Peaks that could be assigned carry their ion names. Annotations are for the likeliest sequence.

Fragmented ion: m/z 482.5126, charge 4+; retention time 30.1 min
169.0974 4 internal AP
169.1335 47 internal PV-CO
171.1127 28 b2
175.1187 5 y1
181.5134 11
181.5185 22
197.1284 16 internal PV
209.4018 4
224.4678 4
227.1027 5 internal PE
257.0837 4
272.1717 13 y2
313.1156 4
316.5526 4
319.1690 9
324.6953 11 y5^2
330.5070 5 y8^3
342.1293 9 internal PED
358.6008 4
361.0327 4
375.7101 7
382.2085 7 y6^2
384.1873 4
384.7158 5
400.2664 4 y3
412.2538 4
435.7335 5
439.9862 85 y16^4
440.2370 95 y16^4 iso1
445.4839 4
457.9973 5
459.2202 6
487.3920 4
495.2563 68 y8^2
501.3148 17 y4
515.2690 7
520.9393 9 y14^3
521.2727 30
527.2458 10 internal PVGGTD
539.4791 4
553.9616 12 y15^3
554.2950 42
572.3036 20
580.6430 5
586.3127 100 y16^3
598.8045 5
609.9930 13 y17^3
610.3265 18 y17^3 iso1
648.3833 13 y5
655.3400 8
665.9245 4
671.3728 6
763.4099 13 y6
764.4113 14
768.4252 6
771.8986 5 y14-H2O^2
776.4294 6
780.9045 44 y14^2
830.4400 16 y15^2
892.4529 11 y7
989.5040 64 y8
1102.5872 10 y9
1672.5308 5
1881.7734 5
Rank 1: VAPVGGTDKLPEDFTKPR, probability 99%
Modifications: none; Error: +0.1 ppm; Share of listed intensity explained: 73%; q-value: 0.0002; From protein: Calponin-homology (CH) domain-containing protein (CHLRE_17g704300v5, A0A2K3CP55); Location: 479-496; Taxon: Chlamydomonas reinhardtii; Precursor neutral mass: 1926.021 Da; Stretches of unproven order: G5-K9

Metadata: The sample under study is from Chlamydomonas reinhardtii. Digestion enzyme: trypsin. The peptides were measured on Orbitrap Eclipse.